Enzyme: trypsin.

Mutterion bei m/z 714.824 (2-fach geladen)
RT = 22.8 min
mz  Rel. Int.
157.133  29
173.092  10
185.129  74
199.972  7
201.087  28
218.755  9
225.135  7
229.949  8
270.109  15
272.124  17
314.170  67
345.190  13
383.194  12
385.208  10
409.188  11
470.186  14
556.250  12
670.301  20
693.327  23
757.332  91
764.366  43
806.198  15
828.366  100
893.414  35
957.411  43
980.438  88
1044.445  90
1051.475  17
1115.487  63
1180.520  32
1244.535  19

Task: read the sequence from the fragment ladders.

With a charge of 2+, the precursor at m/z 714.824 amounts to 1427.633 Da as a neutral molecule.

y ladder (C-terminus first), start = water + proton (19.018):
y ion 409.188: +390.170 = a stretch that the mass alone does not identify
y ion 556.250: +147.062 = F
y ion 670.301: +114.051 = N
y ion 757.332: +87.031 = S
y ion 828.366: +71.034 = A
y ion 957.411: +129.045 = E
y ion 1044.445: +87.034 = S
y ion 1115.487: +71.042 = A
y ion 1244.535: +129.048 = E
Final y -> MH+: 184.11 = a gap (could be A + L/I, in either order)

Take a proton (1.007) as the start and read the b series from the N-terminus:
b2 185.129: +184.122 = a gap (could be A + L/I, in either order)
b3 314.170: +129.041 = E
b4 385.208: +71.038 = A

So far the sequence reads [184.122 Da]EASEASNF[390.170 Da], with masses in place of the unread parts.

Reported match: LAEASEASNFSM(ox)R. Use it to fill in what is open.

The gap of 184.122 is LA, calculated 184.121.
The gap of 390.170 is SM(ox)R, calculated 390.169.
Its calculated mass is 1427.635 Da, and the precursor gives 1427.633.

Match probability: 99%
Fragment matches: {"157.133": "a2", "173.092": "int AE-CO", "185.129": "b2", "201.087": "int AE", "272.124": "int AEA", "314.170": "b3", "345.190": "y3-CH4SO", "385.208": "b4", "409.188": "y3", "556.250": "y4", "670.301": "y5", "757.332": "y6", "764.366": "y7-CH4SO", "828.366": "y7", "893.414": "y8-CH4SO", "957.411": "y8", "1044.445": "y9", "1115.487": "y10", "1180.520": "y11-CH4SO", "1244.535": "y11"}